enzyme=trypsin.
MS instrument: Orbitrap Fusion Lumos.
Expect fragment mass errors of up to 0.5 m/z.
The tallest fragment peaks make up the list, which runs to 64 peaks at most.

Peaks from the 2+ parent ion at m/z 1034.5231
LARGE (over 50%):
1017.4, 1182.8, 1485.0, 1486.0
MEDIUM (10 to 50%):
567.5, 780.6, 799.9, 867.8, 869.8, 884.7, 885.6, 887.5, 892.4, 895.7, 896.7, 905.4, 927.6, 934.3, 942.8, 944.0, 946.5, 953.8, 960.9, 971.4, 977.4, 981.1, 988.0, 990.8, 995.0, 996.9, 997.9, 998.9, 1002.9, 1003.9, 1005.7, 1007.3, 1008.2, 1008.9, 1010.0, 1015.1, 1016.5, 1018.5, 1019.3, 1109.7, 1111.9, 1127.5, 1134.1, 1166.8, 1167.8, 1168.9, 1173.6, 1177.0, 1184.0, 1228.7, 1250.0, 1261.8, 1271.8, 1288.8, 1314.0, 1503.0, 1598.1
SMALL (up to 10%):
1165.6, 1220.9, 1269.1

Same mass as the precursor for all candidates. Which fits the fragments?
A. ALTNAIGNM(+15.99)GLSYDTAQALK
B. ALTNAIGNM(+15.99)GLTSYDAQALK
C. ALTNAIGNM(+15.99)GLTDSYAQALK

The answer is C. Per candidate, the matched b and y ions number 9 for A, 11 for B and 13 for C.

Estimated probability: 99%
Assigned peaks:
- b6-17, 567.5
- y7, 780.6
- b9-18, 884.7
- b9-17, 885.6
- y17^2, 892.4
- y8, 895.7
- y8 M+1, 896.7
- y18^2 or b10-17, 942.8
- y9, 996.9
- y9 M+1, 997.9
- y10, 1109.7
- y11, 1166.8
- b12, 1173.6
- b13-17, 1271.8
- b13, 1288.8
- y12, 1314.0
- y14, 1485.0
- y14 M+1, 1486.0
- y15, 1598.1